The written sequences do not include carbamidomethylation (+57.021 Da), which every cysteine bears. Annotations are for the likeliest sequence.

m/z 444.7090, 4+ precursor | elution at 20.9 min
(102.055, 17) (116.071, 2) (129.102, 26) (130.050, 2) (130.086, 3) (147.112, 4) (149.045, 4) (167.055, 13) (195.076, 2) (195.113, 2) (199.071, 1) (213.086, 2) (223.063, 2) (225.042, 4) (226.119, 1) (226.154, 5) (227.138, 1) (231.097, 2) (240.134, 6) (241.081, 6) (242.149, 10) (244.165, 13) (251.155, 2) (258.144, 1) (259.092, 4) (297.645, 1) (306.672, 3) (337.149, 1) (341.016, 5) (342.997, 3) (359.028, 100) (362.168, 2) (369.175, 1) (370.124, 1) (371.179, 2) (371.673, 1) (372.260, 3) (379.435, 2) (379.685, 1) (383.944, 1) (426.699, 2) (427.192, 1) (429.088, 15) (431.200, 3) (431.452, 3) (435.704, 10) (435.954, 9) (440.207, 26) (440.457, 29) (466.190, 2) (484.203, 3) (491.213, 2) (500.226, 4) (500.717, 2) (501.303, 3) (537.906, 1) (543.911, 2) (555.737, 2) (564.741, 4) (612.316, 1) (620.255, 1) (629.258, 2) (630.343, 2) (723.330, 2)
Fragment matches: y1 at 147.112, y2 at 244.165, y3 at 372.260, y4 at 501.303, y4^2 at 251.155, y5 at 630.343, b13^3 at 543.911, y1-18 at 129.102, y1-17 at 130.086, y2-18 at 226.154, y2-17 at 227.138, y4-18^2 at 242.149, y5-18^2 at 306.672, b4-18 at 484.203, b9-18^2 at 564.741, b10-18^2 at 629.258, a1 at 102.055, parent-18^4 at 440.207, parent-17^4 at 440.457
Match: EDKEKEEEEEEKPK 0.90
Elemental formula: C73H118N18O33; Calculated mass: 1774.8109 Da; Cleavages seen: 5 of 13; From protein: Caldesmon (CALD1, Q05682); Protein positions: 186-199; Order not shown by the fragments: E1-E9

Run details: Source species: Homo sapiens. Sample conditions: material: prostate tissue, FFPE radical prostatectomy; method: Super-SILAC spike-in standard, Q Exactive; extract: whole cell protein extract, FASP digest, SAX fractionation. The enzyme used for digestion was trypsin. Frag. method: HCD.